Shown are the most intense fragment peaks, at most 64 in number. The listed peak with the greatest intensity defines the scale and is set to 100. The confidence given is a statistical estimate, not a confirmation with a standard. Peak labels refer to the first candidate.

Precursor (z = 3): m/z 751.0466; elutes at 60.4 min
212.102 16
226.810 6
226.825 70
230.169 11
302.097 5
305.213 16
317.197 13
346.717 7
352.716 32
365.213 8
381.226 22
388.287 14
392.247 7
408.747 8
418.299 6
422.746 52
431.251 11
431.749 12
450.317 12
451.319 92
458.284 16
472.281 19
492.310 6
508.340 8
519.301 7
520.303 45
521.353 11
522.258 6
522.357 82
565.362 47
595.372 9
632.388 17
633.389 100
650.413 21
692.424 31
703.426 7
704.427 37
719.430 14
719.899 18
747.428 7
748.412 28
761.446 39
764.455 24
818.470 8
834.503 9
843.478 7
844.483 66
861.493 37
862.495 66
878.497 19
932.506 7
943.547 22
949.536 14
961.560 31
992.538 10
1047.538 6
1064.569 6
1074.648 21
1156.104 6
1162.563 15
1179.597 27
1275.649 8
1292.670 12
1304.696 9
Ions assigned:
y1 +K[TMTpro]: 451.319
y2 +G: 508.340
y3 +S: 595.372
y4 +P: 692.424
y4 2+: 346.717
b1 +[TMTpro]-I: 418.299
b4 +AGS: 633.389
b5 +D: 748.412
b6 +I: 861.493
b7 +M: 992.538
b6-H2O: 843.478
cleaved tag: 305.213
Top candidate: [TMTpro]-IAGSDIMM[Oxidation]SDAM[Oxidation]PSGK[TMTpro], good / [TMTpro]-IAGSDIM[Oxidation]MSDAM[Oxidation]PSGK[TMTpro], speculative
Same sequence; the site is what is uncertain.
Theoretical neutral mass: 2250.1191 Da; Precursor mass error: -0.5 ppm; Intensity explained: 25%; Cleavages seen: 9 of 15; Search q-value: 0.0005; Precursor neutral mass: 2250.118 Da; Order not shown by the fragments: A2-S4, M8-M12

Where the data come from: The proteins had been digested by trypsin. The measurements were made on Orbitrap Fusion Lumos.